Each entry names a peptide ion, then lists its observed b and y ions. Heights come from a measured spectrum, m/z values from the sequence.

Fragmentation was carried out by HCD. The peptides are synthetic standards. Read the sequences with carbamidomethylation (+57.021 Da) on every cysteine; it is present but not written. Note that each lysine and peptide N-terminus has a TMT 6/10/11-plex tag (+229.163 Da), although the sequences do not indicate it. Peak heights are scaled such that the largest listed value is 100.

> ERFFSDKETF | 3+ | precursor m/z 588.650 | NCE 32
166.086:27 [y(1)],
258.161:21 [b(2)^2],
267.134:15 [y(2)],
359.213:7 [b(1)],
405.229:4 [b(4)^2],
448.745:4 [b(5)^2],
506.258:100 [b(6)^2],
515.314:13 [b(2)],
684.887:5 [b(7)^2],
703.369:9 [y(9)^2],
749.409:6 [b(8)^2],
753.434:59 [y(4)],
868.461:11 [y(5)],
955.493:13 [y(6)],
1011.510:13 [b(6)],
1102.562:5 [y(7)],
1249.630:5 [y(8)]

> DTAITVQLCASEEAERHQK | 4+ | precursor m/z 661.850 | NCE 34
321.200:4 [y(3)^2],
333.196:7 [y(6)^3],
345.197:59 [b(1)],
376.276:100 [y(1)],
399.251:21 [y(4)^2],
446.245:19 [b(2)],
463.772:5 [y(5)^2],
499.291:20 [y(6)^2],
504.334:21 [y(2)],
517.282:99 [b(3)],
563.812:23 [y(7)^2],
628.333:24 [y(8)^2],
630.366:96 [b(4)],
671.849:76 [y(9)^2],
672.344:48 [y(15)^3],
707.368:74 [y(10)^2],
731.414:87 [b(5)],
787.383:88 [y(11)^2],
830.482:42 [b(6)],
843.925:52 [y(12)^2],
907.954:19 [y(13)^2],
958.541:22 [b(7)]

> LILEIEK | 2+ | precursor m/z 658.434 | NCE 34
343.254:100 [b(1)],
376.276:49 [y(1)],
456.338:65 [b(2)],
487.310:2 [y(6)^2],
505.318:35 [y(2)],
569.422:32 [b(3)],
618.402:38 [y(3)],
698.465:60 [b(4)],
747.445:37 [y(4)],
811.549:22 [b(5)],
860.529:59 [y(5)],
940.592:18 [b(6)],
973.613:48 [y(6)]

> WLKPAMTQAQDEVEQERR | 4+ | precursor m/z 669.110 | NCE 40
166.114:43 [y(2)^2],
175.119:100 [y(1)],
294.664:17 [y(4)^2],
331.220:18 [y(2)],
408.720:20 [y(6)^2],
416.250:35 [b(1)],
443.799:88 [b(3)^2],
473.241:37 [y(7)^2],
527.844:65 [b(5)^2],
529.334:28 [b(2)],
588.321:9 [y(4)],
593.365:49 [b(6)^2],
643.888:34 [b(7)^2],
707.918:34 [b(8)^2],
717.364:8 [y(5)],
743.436:18 [b(9)^2],
744.856:8 [y(12)^2],
753.397:5 [y(17)^3],
810.376:6 [y(13)^2],
816.432:6 [y(6)],
833.774:5 [b(17)^3],
864.979:18 [b(11)^2],
886.591:9 [b(3)],
894.421:32 [y(15)^2],
945.475:11 [y(7)]

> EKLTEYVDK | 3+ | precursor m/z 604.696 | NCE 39
358.739:25 [b(2)^2],
359.213:17 [b(1)],
376.276:100 [y(1)],
415.281:27 [b(3)^2],
465.805:32 [b(4)^2],
491.303:47 [y(2)],
530.326:81 [b(5)^2],
590.371:40 [y(3)],
611.858:49 [b(6)^2],
661.392:15 [b(7)^2],
716.471:5 [b(2)],
718.906:36 [b(8)^2],
727.437:13 [y(8)^2],
753.434:26 [y(4)],
882.477:12 [y(5)],
930.602:3 [b(4)],
983.525:10 [y(6)],
1059.645:6 [b(5)],
1096.609:3 [y(7)],
1222.708:3 [b(6)],
1321.777:2 [b(7)]

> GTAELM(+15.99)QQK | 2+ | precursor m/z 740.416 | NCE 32
287.192:27 [b(1)],
376.276:76 [y(1)],
388.239:32 [b(2)],
459.276:35 [b(3)],
504.334:40 [y(2)],
588.319:100 [b(4)],
632.393:44 [y(3)],
701.403:58 [b(5)],
779.428:20 [y(4)],
848.439:22 [b(6)],
892.512:30 [y(5)],
976.497:17 [b(7)],
1021.555:11 [y(6)],
1092.592:9 [y(7)],
1104.556:27 [b(8)]

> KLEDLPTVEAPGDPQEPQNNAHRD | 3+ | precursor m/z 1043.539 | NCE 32
290.146:6 [y(2)],
415.281:3 [b(3)^2],
427.205:8 [y(3)],
472.794:48 [b(4)^2],
476.223:6 [y(8)^2],
498.242:6 [y(4)],
529.337:24 [b(5)^2],
577.863:10 [b(6)^2],
587.428:4 [b(1)],
612.285:4 [y(5)],
628.387:45 [b(7)^2],
653.300:54 [y(11)^2],
677.921:29 [b(8)^2],
700.512:2 [b(2)],
710.814:2 [y(12)^2],
726.328:4 [y(6)],
742.442:100 [b(9)^2],
777.961:65 [b(10)^2],
787.851:43 [y(14)^2],
823.369:11 [y(15)^2],
829.555:4 [b(3)],
912.511:21 [b(13)^2],
944.582:30 [b(4)],
951.439:47 [y(8)],
1036.475:2 [y(19)^2],
1057.666:28 [b(5)],
1080.482:6 [y(9)],
1089.588:4 [b(16)^2],
1255.766:5 [b(7)],
1305.593:54 [y(11)],
1354.835:6 [b(8)],
1477.641:3 [y(13)],
1483.877:10 [b(9)],
1554.914:12 [b(10)],
1574.694:18 [y(14)],
1824.016:3 [b(13)]

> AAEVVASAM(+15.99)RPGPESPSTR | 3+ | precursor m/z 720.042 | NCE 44
175.119:47 [y(1)],
276.167:6 [y(2)],
301.207:32 [b(1)],
363.199:2 [y(3)],
372.244:27 [b(2)],
387.193:3 [y(7)^2],
460.251:23 [y(4)],
464.230:4 [y(9)^2],
501.287:100 [b(3)],
542.281:7 [y(10)^2],
547.283:41 [y(5)],
600.355:96 [b(4)],
676.326:5 [y(6)],
699.424:48 [b(5)],
770.461:24 [b(6)],
773.379:13 [y(7)],
830.400:18 [y(8)],
857.493:13 [b(7)],
927.453:60 [y(9)]

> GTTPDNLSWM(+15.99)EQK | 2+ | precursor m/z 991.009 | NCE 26
287.192:8 [b(1)],
376.276:31 [y(1)],
388.239:19 [b(2)],
489.287:77 [b(3)],
504.334:35 [y(2)],
633.377:15 [y(3)],
701.367:100 [b(5)],
746.869:8 [y(10)^2],
780.412:12 [y(4)],
797.393:4 [y(11)^2],
815.410:15 [b(6)],
928.494:31 [b(7)],
966.492:12 [y(5)],
1015.526:15 [b(8)],
1053.524:23 [y(6)],
1166.608:8 [y(7)],
1201.605:12 [b(9)],
1280.651:42 [y(8)],
1348.641:4 [b(10)],
1477.683:8 [b(11)],
1492.730:27 [y(10)],
1593.778:4 [y(11)],
1605.742:8 [b(12)]